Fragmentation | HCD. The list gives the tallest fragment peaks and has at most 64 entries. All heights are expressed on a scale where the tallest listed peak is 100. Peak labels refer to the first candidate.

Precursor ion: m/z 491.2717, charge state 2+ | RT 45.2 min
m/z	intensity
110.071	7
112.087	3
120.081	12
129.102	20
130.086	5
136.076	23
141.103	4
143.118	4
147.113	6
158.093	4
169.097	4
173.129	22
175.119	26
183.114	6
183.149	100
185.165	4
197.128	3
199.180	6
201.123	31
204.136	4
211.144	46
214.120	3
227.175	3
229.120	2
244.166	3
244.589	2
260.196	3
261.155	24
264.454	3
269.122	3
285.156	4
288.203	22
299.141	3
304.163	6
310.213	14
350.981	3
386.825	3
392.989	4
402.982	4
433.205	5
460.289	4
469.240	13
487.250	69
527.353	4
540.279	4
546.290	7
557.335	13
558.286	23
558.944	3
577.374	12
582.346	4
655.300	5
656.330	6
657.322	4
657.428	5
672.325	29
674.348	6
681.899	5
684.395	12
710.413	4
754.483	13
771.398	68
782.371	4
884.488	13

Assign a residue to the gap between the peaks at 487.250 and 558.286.
A gap of 71.036 fits alanine (A), residue mass 71.037.

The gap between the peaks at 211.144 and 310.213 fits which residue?
Between the peaks lies a gap of 99.069, matching valine (V), for which the residue mass is 99.068.

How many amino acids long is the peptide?
10 residues.

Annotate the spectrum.
y1+ (147.113), y2+ (204.136), y3+ (261.155), y5+ (487.250), y6+ (558.286), y7+ (672.325), y8+ (771.398), y9+ (884.488), b2+ (211.144), b3+ (310.213), y1-H2O+ (129.102), y1-NH3+ (130.086), y5-H2O+ (469.240), y6-H2O+ (540.279), y7-NH3+ (655.300), a2+ (183.149), int(AP-CO) (141.103), int(AP) (169.097), int(VN) (214.120), int(VNA) (285.156)

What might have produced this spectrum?
PIVNAPEGGK - near certain, 99%

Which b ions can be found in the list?
b2 and b3.

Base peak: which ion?
mz=183.149; ion=a2+; description=the first 2 residues (PI), charge 1+, minus CO

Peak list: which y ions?
y1, y2, y3, y5, y6, y7, y8 and y9.